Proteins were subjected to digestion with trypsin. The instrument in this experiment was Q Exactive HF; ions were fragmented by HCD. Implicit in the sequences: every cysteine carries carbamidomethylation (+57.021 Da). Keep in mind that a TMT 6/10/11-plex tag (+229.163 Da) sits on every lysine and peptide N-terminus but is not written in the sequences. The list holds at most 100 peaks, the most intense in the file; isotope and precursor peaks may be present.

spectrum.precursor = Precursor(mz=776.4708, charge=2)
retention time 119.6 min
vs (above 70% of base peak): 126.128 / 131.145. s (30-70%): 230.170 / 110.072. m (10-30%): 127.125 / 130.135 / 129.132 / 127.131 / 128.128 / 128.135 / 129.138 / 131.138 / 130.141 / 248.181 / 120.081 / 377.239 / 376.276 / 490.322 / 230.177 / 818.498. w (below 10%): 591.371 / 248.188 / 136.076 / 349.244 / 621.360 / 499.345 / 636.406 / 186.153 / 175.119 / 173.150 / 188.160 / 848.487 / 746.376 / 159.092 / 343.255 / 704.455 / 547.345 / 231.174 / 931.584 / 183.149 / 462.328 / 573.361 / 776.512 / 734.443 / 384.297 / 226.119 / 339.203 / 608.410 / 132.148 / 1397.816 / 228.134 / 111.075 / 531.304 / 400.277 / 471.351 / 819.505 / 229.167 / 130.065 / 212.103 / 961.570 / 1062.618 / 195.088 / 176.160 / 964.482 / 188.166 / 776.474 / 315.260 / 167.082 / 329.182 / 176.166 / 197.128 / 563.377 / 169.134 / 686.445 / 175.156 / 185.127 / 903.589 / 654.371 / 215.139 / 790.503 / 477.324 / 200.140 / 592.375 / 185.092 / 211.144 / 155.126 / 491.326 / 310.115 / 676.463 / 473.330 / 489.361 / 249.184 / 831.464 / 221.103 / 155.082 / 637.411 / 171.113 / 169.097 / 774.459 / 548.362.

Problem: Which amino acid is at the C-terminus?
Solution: Lysine, symbol K.

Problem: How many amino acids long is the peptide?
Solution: A total of 9 residues.

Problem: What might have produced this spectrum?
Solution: FLTINIMNK
Probability: 99%
Alternatives: -

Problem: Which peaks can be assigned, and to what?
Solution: 120.08 immonium F; 126.13 reporter ion; 127.13 reporter ion; 127.13 reporter ion; 128.13 reporter ion; 128.14 reporter ion; 129.13 reporter ion; 129.14 reporter ion; 130.14 reporter ion; 130.14 reporter ion; 131.14 reporter ion; 131.15 reporter ion; 132.15 reporter ion isotope; 230.17 tag ion; 231.17 tag ion isotope; 329.18 internal TIN; 349.24 a1; 376.28 y1; 377.24 b1; 462.33 a2; 490.32 b2; 491.33 b2 isotope; 563.38 a3; 573.36 b3-H2O; 591.37 b3; 592.38 b3 isotope; 621.36 y3; 676.46 a4; 686.45 b4-H2O; 704.46 b4; 734.44 y4; 776.47 precursor++; 790.50 a5; 818.50 b5; 819.51 b5 isotope; 831.46 y5-NH3; 848.49 y5; 903.59 a6; 931.58 b6; 961.57 y6; 1062.62 b7

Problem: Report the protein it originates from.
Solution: Prolyl endopeptidase-like (PREPL, Q4J6C6), residues 264 to 272.